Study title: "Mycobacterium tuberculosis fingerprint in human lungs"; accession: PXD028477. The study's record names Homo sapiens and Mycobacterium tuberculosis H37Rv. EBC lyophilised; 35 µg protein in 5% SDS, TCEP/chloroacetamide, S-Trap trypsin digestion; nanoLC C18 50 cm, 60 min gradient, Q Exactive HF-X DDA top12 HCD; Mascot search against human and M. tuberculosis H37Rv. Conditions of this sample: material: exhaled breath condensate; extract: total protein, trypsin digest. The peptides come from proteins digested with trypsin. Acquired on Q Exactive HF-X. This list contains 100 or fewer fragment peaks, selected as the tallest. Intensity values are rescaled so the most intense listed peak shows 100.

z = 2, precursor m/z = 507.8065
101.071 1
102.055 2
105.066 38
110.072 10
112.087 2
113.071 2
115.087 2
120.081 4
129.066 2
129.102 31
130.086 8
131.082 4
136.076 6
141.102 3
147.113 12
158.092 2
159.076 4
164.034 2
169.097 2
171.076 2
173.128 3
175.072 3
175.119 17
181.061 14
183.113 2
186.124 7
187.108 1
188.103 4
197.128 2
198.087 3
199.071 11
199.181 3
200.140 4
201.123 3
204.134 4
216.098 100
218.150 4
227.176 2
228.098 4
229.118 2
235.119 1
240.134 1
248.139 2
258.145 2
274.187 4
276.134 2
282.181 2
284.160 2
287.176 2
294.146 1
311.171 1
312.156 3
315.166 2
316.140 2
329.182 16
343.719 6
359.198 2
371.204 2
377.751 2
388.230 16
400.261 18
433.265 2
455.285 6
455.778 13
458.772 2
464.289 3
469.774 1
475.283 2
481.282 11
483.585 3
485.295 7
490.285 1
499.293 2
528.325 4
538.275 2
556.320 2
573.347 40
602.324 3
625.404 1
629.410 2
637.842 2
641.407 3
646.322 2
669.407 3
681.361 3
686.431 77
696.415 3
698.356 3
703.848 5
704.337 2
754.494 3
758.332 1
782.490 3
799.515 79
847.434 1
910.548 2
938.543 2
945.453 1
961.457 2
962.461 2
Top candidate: SQILK(cam)NVR
How sure: 90%
Alternatives: none close
Mods: carbamidomethylation on K5; Theoretical neutral mass: 1013.5982 Da; Error: +0.3 ppm; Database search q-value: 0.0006; Protein match: Inter-alpha-trypsin inhibitor heavy chain H1 (ITIH1, P19827); Location: 414-421
Identified fragments:
101.071 → immonium Q
112.087 → immonium R-NH3
158.092 → y1-NH3
175.119 → y1
188.103 → a2
198.087 → b2-H2O
199.071 → b2-NH3
199.181 → int. IL-CO
216.098 → b2
227.176 → int. IL
274.187 → y2
287.176 → y4++
311.171 → b3-H2O
312.156 → b3-NH3
329.182 → b3
343.719 → y5++
371.204 → y3-NH3
388.230 → y3
400.261 → y6++
455.778 → y7-NH3++
464.289 → y7++
499.293 → p-NH3++
556.320 → y4-NH3
573.347 → y4
669.407 → y5-NH3
686.431 → y5
782.490 → y6-NH3
799.515 → y6
910.548 → y7-NH3